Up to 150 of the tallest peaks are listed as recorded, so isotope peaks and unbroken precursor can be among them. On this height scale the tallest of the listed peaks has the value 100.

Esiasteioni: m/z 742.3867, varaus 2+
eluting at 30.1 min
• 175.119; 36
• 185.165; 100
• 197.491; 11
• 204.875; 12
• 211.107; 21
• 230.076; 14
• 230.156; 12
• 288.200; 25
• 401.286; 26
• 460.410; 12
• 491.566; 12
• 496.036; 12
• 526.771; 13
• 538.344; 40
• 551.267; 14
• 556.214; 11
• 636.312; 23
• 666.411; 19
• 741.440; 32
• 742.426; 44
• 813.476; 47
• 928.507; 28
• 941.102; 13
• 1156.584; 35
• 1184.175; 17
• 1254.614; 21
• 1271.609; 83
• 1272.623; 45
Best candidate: VIDNNDFQHILR
Estimated confidence: confident, 99%
PTMs: none | Elemental formula: C65H102N20O20 | Monoisotopic mass: 1482.7579 Da | Error: +0.6 ppm | Matched intensity: 67% | Bond coverage: 9 of 11 | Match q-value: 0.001 | Observed mass: 1482.759 Da
Fragment matches:
* 175.119 = y1
* 185.165 = a2
* 230.076 = int. DN
* 288.200 = y2
* 401.286 = y3
* 538.344 = y4
* 636.312 = y10++
* 666.411 = y5
* 813.476 = y6
* 928.507 = y7
* 1156.584 = y9
* 1271.609 = y10
* 1272.623 = y10 13C

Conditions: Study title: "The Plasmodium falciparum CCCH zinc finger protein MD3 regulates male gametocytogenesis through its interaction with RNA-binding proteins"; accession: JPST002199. Conditions of this sample: organism: Plasmodium falciparum. The enzyme used for digestion was trypsin. The data were collected using HCD fragmentation.